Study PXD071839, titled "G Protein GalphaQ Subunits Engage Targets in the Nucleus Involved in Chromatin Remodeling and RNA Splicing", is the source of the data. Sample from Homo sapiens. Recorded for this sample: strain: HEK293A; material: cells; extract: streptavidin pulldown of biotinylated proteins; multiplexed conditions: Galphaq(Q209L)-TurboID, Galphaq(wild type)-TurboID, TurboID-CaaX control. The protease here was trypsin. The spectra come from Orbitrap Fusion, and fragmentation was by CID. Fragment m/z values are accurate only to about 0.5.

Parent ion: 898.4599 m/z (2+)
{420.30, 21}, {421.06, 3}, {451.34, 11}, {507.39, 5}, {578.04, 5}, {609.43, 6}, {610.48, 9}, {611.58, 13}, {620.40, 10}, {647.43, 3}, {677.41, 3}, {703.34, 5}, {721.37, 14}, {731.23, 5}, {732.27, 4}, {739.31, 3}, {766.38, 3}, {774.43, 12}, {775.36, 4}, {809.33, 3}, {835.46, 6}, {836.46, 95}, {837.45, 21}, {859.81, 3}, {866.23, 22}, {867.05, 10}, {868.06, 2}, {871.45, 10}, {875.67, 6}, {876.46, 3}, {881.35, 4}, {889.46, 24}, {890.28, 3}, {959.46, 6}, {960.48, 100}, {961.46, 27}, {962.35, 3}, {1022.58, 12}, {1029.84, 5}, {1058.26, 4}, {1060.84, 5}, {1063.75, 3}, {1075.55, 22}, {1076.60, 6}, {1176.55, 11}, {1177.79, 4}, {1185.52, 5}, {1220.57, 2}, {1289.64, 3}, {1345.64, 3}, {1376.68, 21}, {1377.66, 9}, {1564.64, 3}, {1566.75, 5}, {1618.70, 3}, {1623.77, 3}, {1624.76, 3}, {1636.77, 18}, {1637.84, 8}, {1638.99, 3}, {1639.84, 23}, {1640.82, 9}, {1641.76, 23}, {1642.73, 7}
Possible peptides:
  (+304.21)-DSLTN(+0.98)GEYC(+57.02)K(+304.21), very likely, 95%
Modifications: a TMTpro tag on the N-terminus, deamidation on N5, carbamidomethylation on C9 and a TMTpro tag on K10; Molecular formula: C64[13C]14H124N14[15N]4O27S; Theoretical neutral mass: 1794.8955 Da; Precursor mass error: +5.4 ppm; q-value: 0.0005; From protein: Sulfate transporter (SLC26A2, P50443); Residues: 692-701; Species: Homo sapiens; Measured neutral mass: 1794.905 Da; Order not shown by the fragments: G6-E7
Assigned peaks:
{420.30, 21} <b1+>, {421.06, 3} <unassigned>, {451.34, 11} <y1+>, {507.39, 5} <b2+>, {578.04, 5} <unassigned>, {609.43, 6} <unassigned>, {610.48, 9} <unassigned>, {611.58, 13} <unassigned>, {620.40, 10} <b3+>, {647.43, 3} <unassigned>, {677.41, 3} <unassigned>, {703.34, 5} <b4-H2O+>, {721.37, 14} <b4+>, {731.23, 5} <unassigned>, {732.27, 4} <unassigned>, {739.31, 3} <unassigned>, {766.38, 3} <unassigned>, {774.43, 12} <y3+>, {775.36, 4} <y3+ 13C>, {809.33, 3} <unassigned>, {835.46, 6} <unassigned>, {836.46, 95} <b5+>, {837.45, 21} <b5+ 13C>, {859.81, 3} <unassigned>, {866.23, 22} <unassigned>, {867.05, 10} <unassigned>, {868.06, 2} <unassigned>, {871.45, 10} <unassigned>, {875.67, 6} <unassigned>, {876.46, 3} <unassigned>, {881.35, 4} <unassigned>, {889.46, 24} <precursor-H2O++>, {890.28, 3} <unassigned>, {959.46, 6} <unassigned>, {960.48, 100} <y5+>, {961.46, 27} <y5+ 13C>, {962.35, 3} <unassigned>, {1022.58, 12} <b7+>, {1029.84, 5} <unassigned>, {1058.26, 4} <unassigned>, {1060.84, 5} <unassigned>, {1063.75, 3} <unassigned>, {1075.55, 22} <y6+>, {1076.60, 6} <y6+ 13C>, {1176.55, 11} <y7+>, {1177.79, 4} <unassigned>, {1185.52, 5} <b8+>, {1220.57, 2} <unassigned>, {1289.64, 3} <y8+>, {1345.64, 3} <b9+>, {1376.68, 21} <y9+>, {1377.66, 9} <y9+ 13C>, {1564.64, 3} <unassigned>, {1566.75, 5} <unassigned>, {1618.70, 3} <unassigned>, {1623.77, 3} <unassigned>, {1624.76, 3} <unassigned>, {1636.77, 18} <unassigned>, {1637.84, 8} <unassigned>, {1638.99, 3} <unassigned>, {1639.84, 23} <unassigned>, {1640.82, 9} <unassigned>, {1641.76, 23} <unassigned>, {1642.73, 7} <unassigned>